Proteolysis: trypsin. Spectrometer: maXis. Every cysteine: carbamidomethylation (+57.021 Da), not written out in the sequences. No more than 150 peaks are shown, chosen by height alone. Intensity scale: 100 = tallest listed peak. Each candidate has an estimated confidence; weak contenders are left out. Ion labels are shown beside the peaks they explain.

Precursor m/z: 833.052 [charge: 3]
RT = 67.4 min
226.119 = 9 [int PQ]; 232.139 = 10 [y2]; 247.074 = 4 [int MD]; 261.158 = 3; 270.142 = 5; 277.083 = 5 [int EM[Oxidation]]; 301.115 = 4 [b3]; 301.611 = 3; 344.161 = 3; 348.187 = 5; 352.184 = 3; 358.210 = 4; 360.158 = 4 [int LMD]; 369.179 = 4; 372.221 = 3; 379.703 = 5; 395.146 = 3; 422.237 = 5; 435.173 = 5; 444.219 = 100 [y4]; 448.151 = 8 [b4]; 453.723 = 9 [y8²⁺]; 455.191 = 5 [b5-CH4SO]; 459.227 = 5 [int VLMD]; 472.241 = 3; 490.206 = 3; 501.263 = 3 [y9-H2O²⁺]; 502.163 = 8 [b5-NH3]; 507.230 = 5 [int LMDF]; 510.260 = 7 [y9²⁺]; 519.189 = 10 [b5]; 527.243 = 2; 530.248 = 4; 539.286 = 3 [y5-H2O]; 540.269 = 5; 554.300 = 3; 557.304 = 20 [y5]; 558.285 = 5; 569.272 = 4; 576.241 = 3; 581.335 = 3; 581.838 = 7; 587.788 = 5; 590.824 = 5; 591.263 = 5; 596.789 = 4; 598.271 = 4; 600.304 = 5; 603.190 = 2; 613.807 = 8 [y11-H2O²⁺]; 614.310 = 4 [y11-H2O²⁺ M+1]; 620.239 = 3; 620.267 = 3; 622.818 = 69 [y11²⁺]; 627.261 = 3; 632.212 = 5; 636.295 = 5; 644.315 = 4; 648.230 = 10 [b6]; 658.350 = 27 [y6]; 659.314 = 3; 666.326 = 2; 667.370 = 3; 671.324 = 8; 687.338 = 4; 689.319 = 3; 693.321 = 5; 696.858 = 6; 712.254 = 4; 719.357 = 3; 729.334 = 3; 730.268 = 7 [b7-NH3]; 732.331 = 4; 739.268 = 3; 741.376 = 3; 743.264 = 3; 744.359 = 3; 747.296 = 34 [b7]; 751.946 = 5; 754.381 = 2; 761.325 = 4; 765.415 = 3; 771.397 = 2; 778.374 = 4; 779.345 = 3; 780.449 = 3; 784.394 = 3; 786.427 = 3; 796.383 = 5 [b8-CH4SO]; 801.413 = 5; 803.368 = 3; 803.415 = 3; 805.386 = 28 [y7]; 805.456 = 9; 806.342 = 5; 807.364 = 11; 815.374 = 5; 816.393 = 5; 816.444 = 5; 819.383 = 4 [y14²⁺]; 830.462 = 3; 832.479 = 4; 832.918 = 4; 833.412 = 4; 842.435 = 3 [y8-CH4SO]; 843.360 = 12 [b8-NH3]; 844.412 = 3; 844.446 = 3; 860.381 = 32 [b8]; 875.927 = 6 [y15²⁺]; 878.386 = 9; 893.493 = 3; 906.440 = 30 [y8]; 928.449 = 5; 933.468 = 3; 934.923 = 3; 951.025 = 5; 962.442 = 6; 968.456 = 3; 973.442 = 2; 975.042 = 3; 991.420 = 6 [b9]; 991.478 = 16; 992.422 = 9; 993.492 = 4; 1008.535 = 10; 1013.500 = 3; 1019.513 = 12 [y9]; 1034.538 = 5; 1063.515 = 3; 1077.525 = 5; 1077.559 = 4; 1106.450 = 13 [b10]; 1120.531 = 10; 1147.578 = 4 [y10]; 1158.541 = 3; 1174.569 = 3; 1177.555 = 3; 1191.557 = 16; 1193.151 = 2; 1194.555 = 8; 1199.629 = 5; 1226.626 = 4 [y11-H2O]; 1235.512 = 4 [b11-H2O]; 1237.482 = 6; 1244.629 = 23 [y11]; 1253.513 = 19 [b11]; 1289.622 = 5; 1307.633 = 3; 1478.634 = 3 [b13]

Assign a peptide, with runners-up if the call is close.
GNEM[Oxidation]AEVLMDFPQLTM[Oxidation]TLPDGR
P(correct): 99%
Lower-ranked matches: none

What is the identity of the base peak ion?
What appears at m/z 444.219 is y4, namely the last 4 residues (PDGR), charge 1+.

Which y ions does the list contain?
y2, y4, y5, y6, y7, y8, y9, y10, y11, y14 and y15.

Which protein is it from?
V-type proton ATPase catalytic subunit A (VHA-A, O23654), residues 283 to 304 (not unique: other genes encoding it, 1).

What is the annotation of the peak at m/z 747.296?
The peak at m/z 747.296 comes from b7, that is, the first 7 residues (GNEMAEV), charge 1+.